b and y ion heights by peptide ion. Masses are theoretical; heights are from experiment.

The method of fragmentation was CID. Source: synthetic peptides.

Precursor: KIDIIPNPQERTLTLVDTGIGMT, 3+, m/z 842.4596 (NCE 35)
470.297 2 b4
478.233 3 y5
574.819 8 b10^2
579.281 4 y6
583.381 6 b5
652.870 1 b11^2
680.434 1 b6
689.374 4 y13^2
694.308 18 y7
703.394 2 b12^2
753.895 8 y14^2
759.936 55 b13^2
793.376 20 y8
794.477 12 b7
810.459 9 b14^2
817.925 4 y15^2
866.451 1 y16^2
867.001 35 b15^2
891.530 1 b8
906.460 6 y9
916.536 100 b16^2
971.999 7 y18^2
974.049 26 b17^2
1007.508 4 y10
1019.588 5 b9
1024.573 13 b18^2
1028.541 2 y19^2
1053.084 27 b19^2
1109.626 88 b20^2
1120.592 2 y11
1138.136 75 b21^2
1142.596 2 y21^2
1148.631 3 b10
1199.138 2 y22^2
1203.657 13 b22^2

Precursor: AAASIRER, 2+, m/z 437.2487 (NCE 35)
143.081 30 b2
175.119 100 y1
214.119 12 b3
285.672 10 b6^2
287.177 10 y4^2
301.151 11 b4
304.162 26 y2
330.693 24 y5^2
350.193 7 b7^2
366.212 64 y6^2
401.730 49 y7^2
460.263 9 y3
570.336 24 b6
573.347 13 y4
660.379 14 y5
699.378 95 b7
731.416 10 y6

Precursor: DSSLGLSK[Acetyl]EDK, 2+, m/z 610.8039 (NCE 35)
203.066 1 b2
262.140 3 y2
290.098 6 b3
391.182 3 y3
403.182 11 b4
460.204 6 b5
466.258 3 y8^2
509.774 18 y9^2
537.751 5 b10^2
553.290 6 y10^2
561.288 8 y4
573.288 22 b6
648.320 43 y5
660.320 4 b7
761.404 14 y6
818.425 100 y7
830.425 2 b8
931.509 9 y8
959.468 3 b9
1018.542 3 y9
1074.495 4 b10

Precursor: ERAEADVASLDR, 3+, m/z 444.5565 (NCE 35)
175.119 1 y1
245.635 7 y4^2
281.153 20 y5^2
286.151 1 b2
290.146 12 y2
330.687 8 y6^2
336.651 5 b6^2
357.188 1 b3
386.185 69 b7^2
388.201 1 y7^2
403.230 22 y3
421.704 100 b8^2
423.719 10 y8^2
465.220 19 b9^2
486.231 2 b4
490.262 74 y4
521.762 8 b10^2
557.268 4 b5
561.299 48 y5
579.275 1 b11^2
660.367 1 y6
672.295 29 b6
771.363 19 b7
842.400 3 b8

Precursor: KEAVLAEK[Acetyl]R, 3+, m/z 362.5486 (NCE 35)
173.116 3 y2^2
175.119 9 y1
214.629 1 b4^2
237.637 18 y3^2
258.145 3 b2
271.171 28 b5^2
273.156 100 y4^2
306.689 77 b6^2
329.182 3 b3
329.698 29 y5^2
345.224 31 y2
371.211 10 b7^2
379.232 1 y6^2
414.751 1 y7^2
428.250 94 b4
456.263 20 b8^2
474.267 95 y3
479.272 4 y8^2
541.334 94 b5
545.304 87 y4
612.372 16 b6
658.388 2 y5

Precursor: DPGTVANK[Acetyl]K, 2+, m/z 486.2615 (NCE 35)
147.113 2 y1
213.087 11 b2
251.653 6 y4^2
270.108 9 b3
301.187 3 y5^2
317.218 8 y2
371.156 70 b4
380.222 10 y7^2
413.209 1 b8^2
428.748 48 y8^2
431.261 32 y3
470.225 30 b5
502.298 100 y4
541.262 23 b6
601.367 91 y5
655.305 3 b7
702.414 19 y6
759.436 27 y7
825.410 9 b8

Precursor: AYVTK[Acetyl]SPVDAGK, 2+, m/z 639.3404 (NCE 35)
204.134 3 y2
235.108 15 b2
275.171 7 y3
334.176 12 b3
390.198 14 y4
422.232 4 y8^2
435.224 9 b4
472.756 27 y9^2
489.267 1 y5
522.290 72 y10^2
586.320 29 y6
603.822 4 y11^2
605.329 38 b5
673.352 100 y7
692.361 11 b6
843.457 26 y8
888.483 10 b8
944.505 62 y9
1003.509 7 b9
1043.573 16 y10
1074.547 10 b10
1131.568 3 b11

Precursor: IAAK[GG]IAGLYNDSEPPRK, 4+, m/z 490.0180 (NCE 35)
185.128 6 b2
249.163 4 y4^2
256.166 2 b3
306.197 4 b5^2
341.716 16 b6^2
357.201 2 y6^2
369.181 4 y9^3
370.227 3 b7^2
400.267 1 y3
406.875 6 y10^3
414.714 2 y7^2
425.882 7 y11^3
426.769 10 b8^2
449.561 19 y12^3
471.736 10 y8^2
497.319 4 y4
498.303 6 b4
553.267 53 y9^2
567.969 5 y14^3
591.648 81 y15^3
604.320 1 b16^3
609.809 13 y10^2
611.388 10 b5
615.327 38 y16^3
626.362 2 y5
638.320 100 y11^2
673.839 17 y12^2
682.425 4 b6
730.873 4 b13^2
739.446 3 b7
852.530 1 b8

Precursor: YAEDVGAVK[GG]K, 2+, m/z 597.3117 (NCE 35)
235.108 15 b2
358.227 1 y6^2
364.150 8 b3
389.251 17 y2
479.177 18 b4
480.261 11 y8^2
488.319 18 y3
515.780 7 y9^2
559.356 13 y4
578.246 27 b5
616.378 100 y5
635.267 4 b6
706.304 8 b7
715.446 24 y6
805.373 8 b8
830.473 24 y7
959.516 25 y8
1030.553 3 y9
1047.510 10 b9

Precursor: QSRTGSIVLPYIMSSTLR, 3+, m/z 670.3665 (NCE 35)
216.098 1 b2
288.203 10 y2
365.696 3 b7^2
389.251 14 y3
415.230 32 b8^2
471.772 55 b9^2
473.247 4 b4
476.283 24 y4
485.755 2 y8^2
520.298 12 b10^2
530.268 11 b5
534.281 100 y9^2
563.315 32 y5
590.823 23 y10^2
601.830 12 b11^2
617.300 4 b6
640.358 3 y11^2
658.372 88 b12^2
694.355 29 y6
696.900 5 y12^2
723.892 38 b13^2
730.384 11 b7
740.416 41 y13^2
767.408 35 b14^2
768.926 10 y14^2
807.439 12 y7
810.924 8 b15^2
819.450 2 y15^2
829.453 32 b8
861.448 11 b16^2
897.501 3 y16^2
917.990 5 b17^2
941.017 2 y17^2
942.537 68 b9
970.503 7 y8
1067.555 83 y9
1180.639 6 y10

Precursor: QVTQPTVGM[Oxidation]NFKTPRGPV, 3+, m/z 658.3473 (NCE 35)
228.134 1 b2
329.182 1 b3
457.241 1 b4
525.314 2 y5
626.362 3 y6
710.374 1 y13^2
754.457 1 y7
758.901 100 y14^2
822.930 5 y15^2
873.454 38 y16^2